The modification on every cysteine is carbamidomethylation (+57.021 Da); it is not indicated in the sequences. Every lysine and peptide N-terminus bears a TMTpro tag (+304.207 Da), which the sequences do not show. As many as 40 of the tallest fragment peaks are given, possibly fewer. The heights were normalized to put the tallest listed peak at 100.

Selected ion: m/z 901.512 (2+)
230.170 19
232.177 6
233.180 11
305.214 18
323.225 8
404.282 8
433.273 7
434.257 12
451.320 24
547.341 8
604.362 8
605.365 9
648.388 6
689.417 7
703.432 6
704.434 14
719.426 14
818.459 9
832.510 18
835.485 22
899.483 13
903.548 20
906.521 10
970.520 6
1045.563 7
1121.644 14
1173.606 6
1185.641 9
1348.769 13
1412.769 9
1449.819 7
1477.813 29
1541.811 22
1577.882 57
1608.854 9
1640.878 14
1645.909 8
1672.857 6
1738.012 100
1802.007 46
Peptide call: EITALAP[Oxidation]STM[Oxidation]K (prob. 0.70); alternatively something unlisted (prob. 0.30)
Measured neutral mass: 1801.009 Da
Assignments:
451.320,y1
899.483,y5
970.520,y6
434.257,b1
547.341,b2
648.388,b3
719.426,b4
832.510,b5
903.548,b6
835.485,y5-CH4SO
906.521,y6-CH4SO
305.214,cleaved tag

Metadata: This one is from Python bivittatus. Conditions of this sample: material: heart ventricle tissue; mixed: pooled feeding timepoints (TMT multiplex). Proteolysis: trypsin. The instrument in this experiment was Q Exactive HF-X. Multiply charged fragments may be listed at their singly charged m/z, since the data were charge-deconvoluted.